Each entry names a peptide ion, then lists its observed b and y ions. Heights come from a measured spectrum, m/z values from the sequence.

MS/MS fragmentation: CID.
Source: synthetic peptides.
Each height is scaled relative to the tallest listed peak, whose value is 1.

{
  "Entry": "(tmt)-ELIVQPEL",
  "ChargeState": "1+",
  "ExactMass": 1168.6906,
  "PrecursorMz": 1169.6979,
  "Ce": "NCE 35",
  "Mz": [359.213, 472.297, 585.324, 684.449, 811.492, 812.508, 909.561, 1038.603],
  "y": [0.05, 0.15, 0.31, 0.35, 0.03, 1.00, 0.01, 0.11],
  "assignment": ["b(1)", "b(2)", "y(5)", "b(4)", "y(7)", "b(5)", "b(6)", "b(7)"]
}

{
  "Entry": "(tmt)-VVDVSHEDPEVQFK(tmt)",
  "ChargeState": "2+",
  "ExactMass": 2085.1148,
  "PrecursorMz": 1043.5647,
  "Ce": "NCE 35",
  "Mz": [329.239, 376.276, 428.307, 523.344, 543.334, 555.785, 642.402, 651.403, 668.833, 718.367, 729.434, 750.471, 782.396, 829.915, 855.930, 866.493, 879.514, 976.567, 995.536, 1091.593, 1110.563, 1220.636, 1336.658, 1357.695, 1435.727, 1444.727, 1543.795, 1563.785, 1658.822, 1710.854, 1757.891],
  "y": [0.03, 0.12, 0.03, 0.05, 0.27, 0.01, 0.10, 0.07, 0.01, 0.01, 0.11, 0.08, 0.04, 0.02, 0.03, 0.05, 0.05, 1.00, 0.13, 0.11, 0.70, 0.07, 0.04, 0.07, 0.03, 0.10, 0.09, 0.02, 0.03, 0.04, 0.03],
  "assignment": ["b(1)", "y(1)", "b(2)", "y(2)", "b(3)", "b(8)^2", "b(4)", "y(3)", "b(10)^2", "b(11)^2", "b(5)", "y(4)", "b(12)^2", "y(12)^2", "b(13)^2", "b(6)", "y(5)", "y(6)", "b(7)", "y(7)", "b(8)", "y(8)", "b(10)", "y(9)", "b(11)", "y(10)", "y(11)", "b(12)", "y(12)", "b(13)", "y(13)"]
}

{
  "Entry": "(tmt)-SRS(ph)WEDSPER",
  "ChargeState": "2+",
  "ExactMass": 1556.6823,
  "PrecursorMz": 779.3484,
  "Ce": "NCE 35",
  "Mz": [401.214, 459.701, 473.303, 488.246, 543.200, 603.273, 692.293, 732.316, 918.395, 955.424, 1070.451, 1085.394, 1383.578],
  "y": [0.08, 0.01, 0.07, 1.00, 0.02, 0.08, 0.03, 0.26, 0.05, 0.06, 0.59, 0.02, 0.04],
  "assignment": ["y(3)", "y(7)^2", "b(2)", "y(4)", "y(8)^2", "y(5)", "b(9)^2", "y(6)", "y(7)", "b(5)", "b(6)", "y(8)", "b(9)"]
}